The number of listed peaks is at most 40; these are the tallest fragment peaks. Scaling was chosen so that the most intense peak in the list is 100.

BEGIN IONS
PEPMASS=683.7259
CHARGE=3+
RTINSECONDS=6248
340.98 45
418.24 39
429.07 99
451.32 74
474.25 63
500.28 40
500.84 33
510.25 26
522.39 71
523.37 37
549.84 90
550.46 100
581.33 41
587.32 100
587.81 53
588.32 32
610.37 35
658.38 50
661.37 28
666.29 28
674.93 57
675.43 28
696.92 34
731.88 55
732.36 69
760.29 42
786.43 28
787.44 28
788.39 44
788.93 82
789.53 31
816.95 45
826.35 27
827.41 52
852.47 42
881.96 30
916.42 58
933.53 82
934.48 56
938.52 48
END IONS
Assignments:
ion	m/z
y4	474.25
y5	587.32
y6	658.38
y9	933.53
b10(2+)	587.81
b11(2+)	661.37
b13(2+)	732.36
b14(2+)	788.93
b16(2+)	881.96
b17(2+)	938.52
y9 13C	934.48
Interpretation: (+304.21)-AVVVGAESVGFAALDALR - fairly confident, 90%
Modified residues: a TMTpro tag on the N-terminus; Calculated monoisotopic mass: 2048.1591 Da; Mass error: -1.6 ppm; Bonds covered: 8 of 17; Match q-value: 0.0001; Protein's organism: Streptomyces formicae; Measured neutral mass: 2048.156 Da

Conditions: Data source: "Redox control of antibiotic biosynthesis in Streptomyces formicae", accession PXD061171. Biological source: Streptomyces formicae. Recorded for this sample: material: whole-cell biomass; medium: SFM agar; time: 5 days growth. The digestion used trypsin. Instrument: Orbitrap Eclipse, CID. Fragment m/z values are accurate only to about 0.5.